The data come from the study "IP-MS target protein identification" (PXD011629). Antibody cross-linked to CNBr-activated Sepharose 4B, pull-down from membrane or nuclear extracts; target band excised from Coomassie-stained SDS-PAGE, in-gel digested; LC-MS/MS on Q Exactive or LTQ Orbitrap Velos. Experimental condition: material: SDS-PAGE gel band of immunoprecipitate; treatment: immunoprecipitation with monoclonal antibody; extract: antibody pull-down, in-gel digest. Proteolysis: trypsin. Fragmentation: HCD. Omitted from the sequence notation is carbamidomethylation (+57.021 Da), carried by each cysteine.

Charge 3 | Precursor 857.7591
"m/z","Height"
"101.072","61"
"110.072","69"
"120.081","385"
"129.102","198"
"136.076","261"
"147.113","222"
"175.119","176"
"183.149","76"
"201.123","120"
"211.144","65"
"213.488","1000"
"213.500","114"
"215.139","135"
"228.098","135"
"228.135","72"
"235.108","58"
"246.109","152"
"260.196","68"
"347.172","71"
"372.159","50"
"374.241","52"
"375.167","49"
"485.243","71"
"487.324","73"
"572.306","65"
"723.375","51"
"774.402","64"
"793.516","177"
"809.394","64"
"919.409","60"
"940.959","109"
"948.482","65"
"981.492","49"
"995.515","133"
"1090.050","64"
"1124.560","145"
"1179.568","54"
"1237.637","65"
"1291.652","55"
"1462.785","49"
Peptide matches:
  SGTFSLVDTCLVLM(+15.99)EKGDDINIK: 0.90
Mods: oxidation on M14 | Calculated monoisotopic mass: 2570.2608 Da | Error: -2.1 ppm | Observed mass: 2570.255 Da | Order not shown by the fragments: S1-T3, S5-V12, L13-K16, G17-D19
Annotated peaks:
147.11: y1
260.20: y2
374.24: y3
487.32: y4
774.40: y7
1291.65: y11
1090.05: y19++
246.11: b3
129.10: y1-H2O
981.49: y17-NH3++
228.10: b3-H2O
375.17: b4-H2O
120.08: imm. F